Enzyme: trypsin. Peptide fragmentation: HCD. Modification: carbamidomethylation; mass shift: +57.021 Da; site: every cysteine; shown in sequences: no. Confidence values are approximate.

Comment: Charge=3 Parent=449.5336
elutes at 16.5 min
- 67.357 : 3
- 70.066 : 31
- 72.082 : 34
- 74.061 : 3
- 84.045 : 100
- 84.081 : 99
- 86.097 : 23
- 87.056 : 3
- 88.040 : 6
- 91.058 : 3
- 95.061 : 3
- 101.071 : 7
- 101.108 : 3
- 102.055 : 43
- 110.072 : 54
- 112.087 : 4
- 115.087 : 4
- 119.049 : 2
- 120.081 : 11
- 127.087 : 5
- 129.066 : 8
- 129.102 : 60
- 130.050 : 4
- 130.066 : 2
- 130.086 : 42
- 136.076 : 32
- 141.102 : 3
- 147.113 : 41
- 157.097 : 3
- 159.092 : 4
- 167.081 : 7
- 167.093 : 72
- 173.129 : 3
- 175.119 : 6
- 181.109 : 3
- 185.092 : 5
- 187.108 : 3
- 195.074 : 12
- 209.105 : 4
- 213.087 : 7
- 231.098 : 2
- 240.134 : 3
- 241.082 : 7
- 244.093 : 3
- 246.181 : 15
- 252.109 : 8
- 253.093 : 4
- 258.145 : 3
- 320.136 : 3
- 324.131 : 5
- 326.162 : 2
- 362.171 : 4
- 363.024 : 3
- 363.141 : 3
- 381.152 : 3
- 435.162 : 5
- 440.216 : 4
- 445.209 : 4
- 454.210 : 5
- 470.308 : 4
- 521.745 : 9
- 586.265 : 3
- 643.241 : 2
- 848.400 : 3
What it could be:
#1 EEEAHDFQDVK [high]
Precursor mass error: +0.3 ppm
Share of listed intensity explained: 62%
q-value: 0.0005
Neutral mass: 1345.579 Da
Order not shown by the fragments: E1-Q8
Fragment assignments: 72.082 is imm. V | 74.061 is y1^2 | 84.045 is imm. E-18 | 84.081 is imm. K-17 | 88.040 is imm. D | 101.071 is imm. Q | 101.108 is imm. K | 102.055 is a1 | 110.072 is imm. H | 120.081 is imm. F | 129.102 is y1-18 | 130.086 is y1-17 | 147.113 is y1 | 181.109 is y3^2 | 231.098 is a2 | 241.082 is b2-18 | 246.181 is y2 | 324.131 is AHD internal